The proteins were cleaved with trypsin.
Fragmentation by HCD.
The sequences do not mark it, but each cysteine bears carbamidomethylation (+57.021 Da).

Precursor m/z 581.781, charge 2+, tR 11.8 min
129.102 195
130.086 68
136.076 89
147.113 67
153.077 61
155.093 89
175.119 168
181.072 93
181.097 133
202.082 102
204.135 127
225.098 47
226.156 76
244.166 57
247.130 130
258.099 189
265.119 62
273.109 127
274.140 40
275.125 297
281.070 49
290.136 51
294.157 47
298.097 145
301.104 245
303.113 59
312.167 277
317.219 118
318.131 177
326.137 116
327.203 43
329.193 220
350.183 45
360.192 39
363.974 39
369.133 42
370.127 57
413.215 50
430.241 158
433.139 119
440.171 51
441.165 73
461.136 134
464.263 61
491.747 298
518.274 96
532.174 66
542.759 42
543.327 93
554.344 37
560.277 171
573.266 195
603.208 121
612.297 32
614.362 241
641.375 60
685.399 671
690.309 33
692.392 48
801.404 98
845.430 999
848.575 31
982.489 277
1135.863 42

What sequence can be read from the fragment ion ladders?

The neutral mass of the precursor (m/z 581.781, 2+) is 1161.547 Da.

The y ladder begins at 19.018 (water plus a proton) and is read from the C-terminus:
y1 175.119: +156.101 = R
y3 329.193: +154.074 = perhaps G + P (order unknown)
y4 430.241: +101.048 = T
y5 543.327: +113.086 = L/I
y6 614.362: +71.035 = A
y7 685.399: +71.037 = A
y8 845.430: +160.031 = C(+57.02)
y9 982.489: +137.059 = H
From: last y ion; to: whole peptide (MH+); difference: 180.07 = H with the terminal +43.01

b ladder, starting at 1.007 for a proton, read from the N-terminus:
b1 181.072: +180.065 = H with the terminal +43.01
b2 318.131: +137.059 = H

These singly charged ions give only part of the sequence: [Carbamyl]-HHCAALT<gap 154.074>R. L = Leu or Ile.

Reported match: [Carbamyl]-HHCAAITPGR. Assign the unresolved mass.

PG accounts for the 154.074 gap (calc. 154.074).
The whole peptide comes to 1161.546 Da, against 1161.547 measured.

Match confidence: very high
Ion assignments: 153.077: a1+, 175.119: y1+, 181.072: b1+, 290.136: a2+, 298.097: int HC, 303.113: int CAA, 312.167: y3-NH3+, 318.131: b2+, 329.193: y3+, 369.133: int HCA, 413.215: y4-NH3+, 430.241: y4+, 440.171: int HCAA, 491.747: y9++, 543.327: y5+, 573.266: p-NH3++, 614.362: y6+, 685.399: y7+, 845.430: y8+, 982.489: y9+